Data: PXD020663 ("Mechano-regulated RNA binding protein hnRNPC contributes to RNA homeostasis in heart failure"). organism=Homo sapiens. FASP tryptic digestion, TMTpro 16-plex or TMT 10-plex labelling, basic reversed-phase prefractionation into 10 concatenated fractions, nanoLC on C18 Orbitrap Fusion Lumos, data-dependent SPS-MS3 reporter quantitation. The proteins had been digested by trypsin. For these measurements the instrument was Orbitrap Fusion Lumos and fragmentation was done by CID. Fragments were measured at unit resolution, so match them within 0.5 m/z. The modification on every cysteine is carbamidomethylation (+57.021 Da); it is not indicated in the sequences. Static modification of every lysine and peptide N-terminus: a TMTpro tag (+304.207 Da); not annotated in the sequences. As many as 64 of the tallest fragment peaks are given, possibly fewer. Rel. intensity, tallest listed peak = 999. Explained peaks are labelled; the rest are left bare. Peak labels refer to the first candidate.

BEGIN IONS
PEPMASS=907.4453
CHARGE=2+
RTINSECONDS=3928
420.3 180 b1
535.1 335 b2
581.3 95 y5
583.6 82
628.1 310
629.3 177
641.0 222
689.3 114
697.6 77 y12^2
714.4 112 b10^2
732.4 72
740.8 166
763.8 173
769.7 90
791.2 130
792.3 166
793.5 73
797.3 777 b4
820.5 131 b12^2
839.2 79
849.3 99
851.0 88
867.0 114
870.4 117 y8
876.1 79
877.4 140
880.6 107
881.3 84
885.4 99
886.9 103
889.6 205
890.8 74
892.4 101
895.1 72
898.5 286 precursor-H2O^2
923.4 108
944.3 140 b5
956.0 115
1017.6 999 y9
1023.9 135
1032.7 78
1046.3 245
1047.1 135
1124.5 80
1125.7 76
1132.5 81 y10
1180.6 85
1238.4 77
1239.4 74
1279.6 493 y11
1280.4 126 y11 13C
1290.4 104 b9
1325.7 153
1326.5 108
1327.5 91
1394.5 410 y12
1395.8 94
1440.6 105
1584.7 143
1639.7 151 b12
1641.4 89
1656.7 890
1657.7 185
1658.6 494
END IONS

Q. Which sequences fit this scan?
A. DDFDFGTMGHVIR [0.99]